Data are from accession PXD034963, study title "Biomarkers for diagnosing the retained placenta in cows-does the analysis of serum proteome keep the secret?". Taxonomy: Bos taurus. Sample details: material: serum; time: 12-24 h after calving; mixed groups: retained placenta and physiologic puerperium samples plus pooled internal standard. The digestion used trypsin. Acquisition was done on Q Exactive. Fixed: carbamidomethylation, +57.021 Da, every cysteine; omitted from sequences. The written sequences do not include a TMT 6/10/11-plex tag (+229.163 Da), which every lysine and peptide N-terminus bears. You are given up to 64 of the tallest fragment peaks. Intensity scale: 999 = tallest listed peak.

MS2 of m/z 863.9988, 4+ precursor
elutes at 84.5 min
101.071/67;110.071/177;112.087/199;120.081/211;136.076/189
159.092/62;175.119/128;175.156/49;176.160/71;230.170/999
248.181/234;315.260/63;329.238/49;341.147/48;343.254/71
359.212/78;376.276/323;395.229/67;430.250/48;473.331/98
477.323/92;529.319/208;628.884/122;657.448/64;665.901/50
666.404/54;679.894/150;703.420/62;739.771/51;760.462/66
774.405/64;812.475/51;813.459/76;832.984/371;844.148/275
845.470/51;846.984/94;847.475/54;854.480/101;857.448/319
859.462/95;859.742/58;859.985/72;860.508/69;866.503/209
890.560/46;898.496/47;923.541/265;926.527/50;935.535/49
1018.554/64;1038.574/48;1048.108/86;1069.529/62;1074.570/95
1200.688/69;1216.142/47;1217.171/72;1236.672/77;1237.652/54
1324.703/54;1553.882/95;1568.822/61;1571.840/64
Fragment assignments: cleaved tag (230.170); y1 (376.276); b17+++ (844.148); y6 (923.541); F immonium (120.081); b3 (529.319); b8++ (679.894); y2 (477.323); y15++ (1048.108); b1 (359.212); y9 (1236.672); b5 (774.405); precursor-NH3++++ (859.742); b14+++ (739.771); b2 (430.250); y7 (1038.574)
Ranked matches:
1. EAVMNINKPGSLFKPTN[+0.9840]GFLETK, 98%
PTMs: deamidation on N17
Chemical formula: C146[13C]16H262N32[15N]4O43S
Share of listed intensity explained: 40%
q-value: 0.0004
From protein: Vitamin K-dependent protein S (PROS1, P07224)
Position in protein: 402-424
Measured neutral mass: 3451.966 Da